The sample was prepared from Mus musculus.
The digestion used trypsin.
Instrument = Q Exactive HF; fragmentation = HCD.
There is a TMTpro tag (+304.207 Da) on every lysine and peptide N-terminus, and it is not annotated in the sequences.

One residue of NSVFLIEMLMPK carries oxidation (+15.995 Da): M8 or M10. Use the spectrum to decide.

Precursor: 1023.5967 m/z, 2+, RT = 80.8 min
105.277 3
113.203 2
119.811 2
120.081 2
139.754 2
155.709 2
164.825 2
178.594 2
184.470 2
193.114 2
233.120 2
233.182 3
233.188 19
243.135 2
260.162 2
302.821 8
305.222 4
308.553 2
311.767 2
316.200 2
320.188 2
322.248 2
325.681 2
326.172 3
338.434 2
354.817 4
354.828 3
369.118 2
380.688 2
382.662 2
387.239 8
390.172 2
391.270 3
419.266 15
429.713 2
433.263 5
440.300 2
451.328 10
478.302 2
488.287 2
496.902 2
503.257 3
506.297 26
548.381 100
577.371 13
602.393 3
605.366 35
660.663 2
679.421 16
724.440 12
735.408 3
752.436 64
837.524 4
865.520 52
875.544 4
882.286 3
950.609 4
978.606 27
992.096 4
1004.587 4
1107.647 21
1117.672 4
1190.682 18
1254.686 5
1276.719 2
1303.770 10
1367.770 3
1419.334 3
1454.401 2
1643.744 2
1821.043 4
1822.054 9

The answer is M8, corresponding to NSVFLIEM(+15.99)LMPK. The ions y3 at 679.421, b8 at 1254.686 and b9 at 1367.770 fit M8 and not M10.

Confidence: very strong
Ion assignments:
y2	548.381
b4	752.436
b5	865.520
b3	605.366
b6	978.606
b2	506.297
b7	1107.647
b8-CH4SO	1190.682
y3	679.421
b1	419.266
a3	577.371
a4	724.440
b9-CH4SO	1303.770
y1	451.328
b8	1254.686
y7-CH4SO	1117.672
y5-CH4SO	875.544
y6-CH4SO	1004.587
a6	950.609
a5	837.524
b9	1367.770
internal LIEM(+15.99)	503.257
b4-NH3	735.408
a1	391.270
internal IE	243.135
b2-H2O	488.287
immonium F	120.081
internal IEM(+15.99)	390.172
a2	478.302